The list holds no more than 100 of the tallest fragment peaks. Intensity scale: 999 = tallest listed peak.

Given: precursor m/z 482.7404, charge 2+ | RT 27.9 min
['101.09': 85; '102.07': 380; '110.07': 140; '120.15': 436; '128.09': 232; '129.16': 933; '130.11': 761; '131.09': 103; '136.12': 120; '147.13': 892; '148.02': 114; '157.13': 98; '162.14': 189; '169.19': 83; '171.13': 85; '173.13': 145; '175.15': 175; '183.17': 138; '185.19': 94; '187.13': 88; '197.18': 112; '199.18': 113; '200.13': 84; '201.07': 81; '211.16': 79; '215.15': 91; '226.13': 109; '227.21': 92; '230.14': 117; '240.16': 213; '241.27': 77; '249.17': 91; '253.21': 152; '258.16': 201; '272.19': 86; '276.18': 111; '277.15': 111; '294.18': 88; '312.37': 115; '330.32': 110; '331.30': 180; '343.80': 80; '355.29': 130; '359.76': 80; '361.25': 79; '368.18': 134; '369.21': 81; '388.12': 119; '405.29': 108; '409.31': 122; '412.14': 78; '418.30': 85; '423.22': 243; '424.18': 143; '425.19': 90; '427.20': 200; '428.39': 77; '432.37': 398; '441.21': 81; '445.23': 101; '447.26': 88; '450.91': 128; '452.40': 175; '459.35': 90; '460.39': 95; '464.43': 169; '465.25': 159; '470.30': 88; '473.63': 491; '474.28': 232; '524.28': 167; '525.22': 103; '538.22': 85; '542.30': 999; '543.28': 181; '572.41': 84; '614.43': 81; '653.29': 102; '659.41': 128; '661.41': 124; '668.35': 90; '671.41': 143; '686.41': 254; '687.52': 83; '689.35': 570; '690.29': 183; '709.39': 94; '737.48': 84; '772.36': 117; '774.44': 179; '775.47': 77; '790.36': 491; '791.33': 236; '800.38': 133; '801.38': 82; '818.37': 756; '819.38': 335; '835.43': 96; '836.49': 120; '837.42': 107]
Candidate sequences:
  [+42.0106]-LRDDFEK (highly likely, 85%)
Molecular formula: C42H65N11O15
Precursor mass error: +0.1 ppm
Backbone bonds with an ion: 5 of 6
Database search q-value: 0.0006
What each peak is: imm F = 120.15; a1 = 128.09; y1-H2O = 129.16; y1 = 147.13; y2-H2O = 258.16; y2 = 276.18; b2-H2O = 294.18; b3-H2O = 409.31; y3 = 423.22; b3 = 427.20; b3 isotope = 428.39; parent-H2O^2 = 473.63; b4-H2O = 524.28; y4 = 538.22; b4 = 542.30; b4 isotope = 543.28; y5 = 653.29; b5 = 689.35; b5 isotope = 690.29; b6-H2O = 800.38; b6 = 818.37; b6 isotope = 819.38

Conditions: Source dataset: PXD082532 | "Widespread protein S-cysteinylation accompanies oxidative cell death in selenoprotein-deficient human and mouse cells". Species listed for the study: Homo sapiens and Mus musculus. Sample conditions: extract: in-gel tryptic digest. The proteins had been digested by trypsin. Peptides were fragmented with HCD and the spectra were recorded on Orbitrap Fusion Lumos. Fragment masses are of low resolution, good to about 0.5 m/z.